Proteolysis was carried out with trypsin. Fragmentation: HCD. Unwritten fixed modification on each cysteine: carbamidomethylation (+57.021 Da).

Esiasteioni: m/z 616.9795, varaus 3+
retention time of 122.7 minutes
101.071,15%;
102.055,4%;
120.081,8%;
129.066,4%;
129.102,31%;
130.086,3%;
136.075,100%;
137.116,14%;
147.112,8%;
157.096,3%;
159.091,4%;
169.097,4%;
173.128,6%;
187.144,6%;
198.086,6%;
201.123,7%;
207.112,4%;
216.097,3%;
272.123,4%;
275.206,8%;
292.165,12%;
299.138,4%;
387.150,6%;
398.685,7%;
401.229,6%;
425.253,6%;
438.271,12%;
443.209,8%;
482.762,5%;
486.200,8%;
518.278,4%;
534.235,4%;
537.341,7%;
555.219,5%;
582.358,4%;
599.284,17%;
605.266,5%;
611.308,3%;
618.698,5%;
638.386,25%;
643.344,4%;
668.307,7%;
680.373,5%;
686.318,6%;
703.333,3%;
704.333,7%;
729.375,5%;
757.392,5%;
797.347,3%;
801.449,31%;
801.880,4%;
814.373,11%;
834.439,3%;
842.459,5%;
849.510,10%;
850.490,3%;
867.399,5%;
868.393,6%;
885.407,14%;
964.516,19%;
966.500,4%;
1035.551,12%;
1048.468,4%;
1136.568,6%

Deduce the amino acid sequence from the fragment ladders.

The precursor at m/z 616.9795 with charge 3+ has a neutral mass of 1847.917 Da.

y series from the C-terminal end, starting value H2O + H+ (19.018):
y1 147.112: +128.094 = K
y2 275.206: +128.094 = K
y3 438.271: +163.065 = Y
y4 537.341: +99.070 = V
y5 638.386: +101.045 = T
y6 801.449: +163.063 = Y
y7 964.516: +163.067 = Y
y8 1035.551: +71.035 = A
Last y ion to whole peptide (MH+): 813.37 = residues left unassigned

Starting from a proton (1.007), the b series reads from the N-terminus:
b? 486.200: +485.193 = residues left unassigned
b? 599.284: +113.084 = L/I
b? 686.318: +87.034 = S
b? 814.373: +128.055 = Q
b? 885.407: +71.034 = A
b? 1048.468: +163.061 = Y

Result: [485.193]LSQAYYTVYKK, incomplete where a mass is shown. I and L are not distinguished.

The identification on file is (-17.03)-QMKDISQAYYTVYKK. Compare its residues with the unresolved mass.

485.193 Da is (-17.03)-QMKD, whose residues add up to 485.194.
Its calculated mass is 1847.913 Da, and the precursor gives 1847.917.

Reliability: confident, 99%
Peak labels: 147.112 y1, 275.206 y2, 438.271 y3, 537.341 y4, 638.386 y5, 801.449 y6, 401.229 y6^2, 964.516 y7, 482.762 y7^2, 1035.551 y8, 518.278 y8^2, 486.200 b4, 599.284 b5, 686.318 b6, 814.373 b7, 885.407 b8, 443.209 b8^2, 1048.468 b9, 129.102 y1-H2O, 130.086 y1-NH3, 668.307 b6-H2O, 797.347 b7-NH3, 398.685 b7-H2O^2, 867.399 b8-H2O, 868.393 b8-NH3, 611.308 precursor-NH3^3, 173.128 int(IS-CO), 198.086 int(SQ-H2O), 201.123 int(IS), 216.097 int(SQ), 292.165 int(YK), 101.071 imm. Q, 136.075 imm. Y